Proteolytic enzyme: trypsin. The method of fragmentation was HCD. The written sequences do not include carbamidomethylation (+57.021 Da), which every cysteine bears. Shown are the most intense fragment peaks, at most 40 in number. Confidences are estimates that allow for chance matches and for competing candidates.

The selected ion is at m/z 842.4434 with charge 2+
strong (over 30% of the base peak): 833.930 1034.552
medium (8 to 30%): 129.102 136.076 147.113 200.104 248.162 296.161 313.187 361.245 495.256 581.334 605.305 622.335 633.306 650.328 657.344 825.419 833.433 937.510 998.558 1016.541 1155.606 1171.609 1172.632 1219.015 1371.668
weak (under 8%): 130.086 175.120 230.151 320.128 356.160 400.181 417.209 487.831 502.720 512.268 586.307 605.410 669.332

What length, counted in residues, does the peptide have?
The peptide is 16 residues long.

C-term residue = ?
K (lysine).

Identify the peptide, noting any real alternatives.
QALAEHPPLAGSYTTK 99%

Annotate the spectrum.
129.102 = y1-H2O, 130.086 = y1-NH3, 136.076 = immonium Y, 147.113 = y1, 200.104 = b2, 230.151 = y2-H2O, 248.162 = y2, 296.161 = b3-NH3, 313.187 = b3, 495.256 = b5-H2O, 512.268 = y4, 586.307 = y11²⁺, 622.335 = a6, 633.306 = b6-NH3, 650.328 = b6, 833.433 = p-H2O²⁺, 833.930 = p-NH3²⁺, 937.510 = y9, 1016.541 = y10-H2O, 1034.552 = y10, 1171.609 = y11, 1371.668 = y13

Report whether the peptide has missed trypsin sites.
No.

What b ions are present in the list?
b2, b3 and b6.

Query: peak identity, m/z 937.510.
You are looking at y9 at m/z 937.510, which corresponds to the last 9 residues (PLAGSYTTK), charge 1+.

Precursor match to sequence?
The m/z calculates to 842.4387, so the error is +5.6 ppm.